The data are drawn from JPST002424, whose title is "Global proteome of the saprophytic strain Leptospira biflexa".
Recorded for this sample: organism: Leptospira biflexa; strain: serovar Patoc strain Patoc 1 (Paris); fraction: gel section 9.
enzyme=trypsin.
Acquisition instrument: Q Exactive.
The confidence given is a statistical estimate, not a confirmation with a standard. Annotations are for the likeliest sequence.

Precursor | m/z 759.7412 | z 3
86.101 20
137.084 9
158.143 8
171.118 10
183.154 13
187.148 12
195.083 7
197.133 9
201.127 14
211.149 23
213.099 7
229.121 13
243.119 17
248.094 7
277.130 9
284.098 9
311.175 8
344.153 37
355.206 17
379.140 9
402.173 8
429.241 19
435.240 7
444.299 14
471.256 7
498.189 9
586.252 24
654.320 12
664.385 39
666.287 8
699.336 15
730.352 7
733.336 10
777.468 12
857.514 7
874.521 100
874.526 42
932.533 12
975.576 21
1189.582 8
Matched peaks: 171.118 = internal IG; 183.154 = internal PL-CO; 201.127 = a2; 211.149 = internal PL; 229.121 = b2; 344.153 = b3; 429.241 = y8-NH3++; 444.299 = y4; 664.385 = y6; 699.336 = b7; 777.468 = y7; 857.514 = y8-NH3; 874.521 = y8; 975.576 = y9; 1189.582 = b11
ID: IDDIGNAIDDFLTPLGYGIVR [highly likely, 90%]
Calculated monoisotopic mass: 2276.1689 Da | Precursor error: +14.4 ppm | Backbone bonds with an ion: 9 of 20 | Measured neutral mass: 2276.202 Da | Order not shown by the fragments: I1-D2, I4-A7, I8-F11, G16-Y17, G18-R21